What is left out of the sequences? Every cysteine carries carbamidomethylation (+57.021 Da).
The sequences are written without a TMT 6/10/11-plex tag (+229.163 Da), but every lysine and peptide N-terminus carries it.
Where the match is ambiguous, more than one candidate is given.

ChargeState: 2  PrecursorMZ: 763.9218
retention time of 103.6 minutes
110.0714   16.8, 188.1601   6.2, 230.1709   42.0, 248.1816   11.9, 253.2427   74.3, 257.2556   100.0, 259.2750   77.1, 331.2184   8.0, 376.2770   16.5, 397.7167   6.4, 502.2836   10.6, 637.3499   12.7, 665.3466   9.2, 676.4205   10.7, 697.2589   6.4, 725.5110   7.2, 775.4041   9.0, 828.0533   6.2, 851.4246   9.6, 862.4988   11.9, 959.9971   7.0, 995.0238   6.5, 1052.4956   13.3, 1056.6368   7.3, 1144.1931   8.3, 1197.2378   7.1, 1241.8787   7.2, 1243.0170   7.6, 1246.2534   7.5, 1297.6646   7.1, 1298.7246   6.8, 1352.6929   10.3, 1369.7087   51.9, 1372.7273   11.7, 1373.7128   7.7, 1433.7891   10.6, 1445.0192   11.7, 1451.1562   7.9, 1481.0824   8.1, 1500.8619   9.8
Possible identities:
- TGNYWSNVK | 90%
Mods: only the fixed ones; Error: -0.3 ppm; Bond coverage: 6 of 8; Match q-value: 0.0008; Source protein: Poly [ADP-ribose] polymerase (MGAL_10B032600, A0A8B6CYA7); Protein positions: 1575-1583; Protein's organism: Mytilus galloprovincialis; Observed mass: 1525.829 Da; Order not shown by the fragments: G2-N3, S6-N7
Ion assignments:
376.2770,y1 +K
676.4205,y4 +SNV
862.4988,y5 +W
331.2184,b1 +T
502.2836,b3 +GN
665.3466,b4 +Y
851.4246,b5 +W
1052.4956,b7 +SN
637.3499,a4
230.1709,cleaved tag

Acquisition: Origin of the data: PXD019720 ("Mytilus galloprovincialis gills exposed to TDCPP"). The sample was obtained from Mytilus galloprovincialis. The sample: run type: fraction series; material: gills; mixed conditions: control, solvent control (acetone) and TDCPP 10 µg/L at 7 and 28 days; extract: high pH reversed-phase peptide fraction; fraction: fraction 6. The peptides come from proteins digested with trypsin. Instrument of acquisition: LTQ Orbitrap Elite.